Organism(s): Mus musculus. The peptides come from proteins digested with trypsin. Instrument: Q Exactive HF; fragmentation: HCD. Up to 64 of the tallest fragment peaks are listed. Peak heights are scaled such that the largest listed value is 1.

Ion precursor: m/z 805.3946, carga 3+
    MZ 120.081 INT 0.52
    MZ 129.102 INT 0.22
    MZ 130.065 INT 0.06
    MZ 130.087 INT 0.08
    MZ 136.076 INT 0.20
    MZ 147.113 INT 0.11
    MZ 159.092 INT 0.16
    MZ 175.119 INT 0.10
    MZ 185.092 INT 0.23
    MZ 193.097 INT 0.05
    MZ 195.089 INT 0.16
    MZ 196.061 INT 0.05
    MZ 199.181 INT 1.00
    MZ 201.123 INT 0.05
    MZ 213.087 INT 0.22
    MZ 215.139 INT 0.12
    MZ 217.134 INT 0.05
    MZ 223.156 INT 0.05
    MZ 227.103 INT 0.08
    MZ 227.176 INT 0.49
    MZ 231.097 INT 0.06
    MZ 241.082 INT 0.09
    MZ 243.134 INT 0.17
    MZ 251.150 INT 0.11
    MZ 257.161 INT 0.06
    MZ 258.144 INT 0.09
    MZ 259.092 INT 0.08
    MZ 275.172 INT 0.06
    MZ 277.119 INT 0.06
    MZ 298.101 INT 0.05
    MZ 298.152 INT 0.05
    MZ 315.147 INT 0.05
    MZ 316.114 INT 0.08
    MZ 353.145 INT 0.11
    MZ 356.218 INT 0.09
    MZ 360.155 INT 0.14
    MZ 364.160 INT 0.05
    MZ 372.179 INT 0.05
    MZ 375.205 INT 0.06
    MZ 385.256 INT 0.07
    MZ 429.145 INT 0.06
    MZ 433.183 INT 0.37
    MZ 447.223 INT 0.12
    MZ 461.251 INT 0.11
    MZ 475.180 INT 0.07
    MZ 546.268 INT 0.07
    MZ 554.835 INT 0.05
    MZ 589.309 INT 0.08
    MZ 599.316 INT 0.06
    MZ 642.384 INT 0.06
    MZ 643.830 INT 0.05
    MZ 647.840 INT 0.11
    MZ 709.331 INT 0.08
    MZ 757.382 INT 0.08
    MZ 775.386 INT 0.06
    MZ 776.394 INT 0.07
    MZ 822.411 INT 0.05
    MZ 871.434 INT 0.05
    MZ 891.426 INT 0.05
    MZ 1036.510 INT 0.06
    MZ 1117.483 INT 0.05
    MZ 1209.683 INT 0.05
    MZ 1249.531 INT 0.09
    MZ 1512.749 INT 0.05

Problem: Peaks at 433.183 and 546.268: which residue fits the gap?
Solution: Here the gap is 113.085, a match for leucine or isoleucine (L/I) with its residue mass of 113.084.

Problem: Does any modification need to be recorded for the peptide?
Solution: None.

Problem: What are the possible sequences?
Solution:
1. ILEEGMAASPEHIDVIYLHGYG | high

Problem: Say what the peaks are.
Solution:
199.18 a2
227.18 b2
433.18 y4
136.08 Y immonium
461.25 y8²⁺
356.22 b3
709.33 y6
316.11 internal EEG
546.27 y5
1036.51 y9
1512.75 y13
643.83 y11²⁺
372.18 internal LEE
822.41 y7
871.43 y16²⁺
364.16 internal PEH